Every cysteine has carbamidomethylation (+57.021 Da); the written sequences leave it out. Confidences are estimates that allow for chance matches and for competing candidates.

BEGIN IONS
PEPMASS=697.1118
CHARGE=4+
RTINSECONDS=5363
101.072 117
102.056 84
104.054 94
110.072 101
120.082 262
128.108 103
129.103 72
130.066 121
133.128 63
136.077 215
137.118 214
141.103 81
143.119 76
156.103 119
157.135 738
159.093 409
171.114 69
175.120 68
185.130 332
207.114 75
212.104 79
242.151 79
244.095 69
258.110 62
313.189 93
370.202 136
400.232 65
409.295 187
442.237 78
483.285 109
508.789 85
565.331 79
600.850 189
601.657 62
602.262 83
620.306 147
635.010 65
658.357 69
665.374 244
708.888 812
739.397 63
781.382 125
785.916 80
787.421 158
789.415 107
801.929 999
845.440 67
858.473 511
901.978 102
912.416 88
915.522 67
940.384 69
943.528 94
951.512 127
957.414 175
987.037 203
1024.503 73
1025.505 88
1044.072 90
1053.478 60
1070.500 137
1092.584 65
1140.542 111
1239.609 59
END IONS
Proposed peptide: ALQECPNSGILWSEAIFLEARPQR
Probability: 99%
Next best: nothing close
Chemical formula: C123H193N35O37S; Bond coverage: 17 of 23; Protein match: Pre-mRNA-processing factor 6 (PRPF6, O94906); Residues: 803-826; Taxon: Homo sapiens; Neutral mass: 2784.418 Da
Peak identities:
101.072 imm. Q
102.056 imm. E
120.082 imm. F
143.119 internal GI-CO
157.135 a2
159.093 imm. W
171.114 internal GI
175.120 y1
185.130 b2
212.104 internal PN
242.151 internal LQ
258.110 internal QE
313.189 b3
370.202 y6-NH3++
400.232 y3
442.237 b4
508.789 y8++
565.331 y9++
600.850 y10++
602.262 b5
658.357 y17+++
665.374 y11++
708.888 y12++
739.397 y6-NH3
801.929 y13++
858.473 y14++
940.384 b9-NH3
943.528 y16++
957.414 b9
987.037 y17++
1044.072 y18++
1053.478 b10-NH3
1070.500 b10
1092.584 y19++

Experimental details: Organism: Homo sapiens. Recorded for this sample: extract: whole proteome; method: triplex SILAC (light/medium/heavy), basic reversed-phase fractionation, Q Exactive; silac mix: light DMSO, medium lenalidomide 1 uM, heavy lenalidomide 10 uM; fraction: 19. The protease here was trypsin. The peptide ions were fragmented by HCD.